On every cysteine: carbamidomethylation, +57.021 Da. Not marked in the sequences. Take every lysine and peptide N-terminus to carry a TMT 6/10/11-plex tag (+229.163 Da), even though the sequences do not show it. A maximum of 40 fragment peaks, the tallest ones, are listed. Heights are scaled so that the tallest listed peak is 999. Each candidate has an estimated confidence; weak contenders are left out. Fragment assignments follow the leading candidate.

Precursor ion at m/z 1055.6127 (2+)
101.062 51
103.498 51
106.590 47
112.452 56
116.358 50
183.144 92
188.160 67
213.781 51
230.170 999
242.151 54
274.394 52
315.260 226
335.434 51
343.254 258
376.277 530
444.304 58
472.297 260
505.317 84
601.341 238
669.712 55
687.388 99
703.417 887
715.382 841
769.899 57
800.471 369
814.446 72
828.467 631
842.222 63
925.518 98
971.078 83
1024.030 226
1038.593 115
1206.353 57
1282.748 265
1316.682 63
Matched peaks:
tag ion	230.17
internal LQ	242.15
a1+	315.26
b1+	343.25
y1+	376.28
a2+	444.30
b2+	472.30
y2+	505.32
b3+	601.34
a4+	687.39
y4+	703.42
b4+	715.38
a5+	800.47
y5-NH3+	814.45
b5+	828.47
b6+	925.52
b7+	1038.59
y9+	1282.75
Sequence: LEENLPILQQPTEK
Confidence in the match: 99%
PTMs: only the fixed ones | Bonds covered: 10 of 13 | Order not fixed by the main ion series: L8-Q10, P11-T12

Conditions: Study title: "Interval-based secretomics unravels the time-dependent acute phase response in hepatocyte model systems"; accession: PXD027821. Species: Homo sapiens. The sample: material: secretome (cell culture supernatant). Digestion protease: trypsin. Instrument of acquisition: Q Exactive.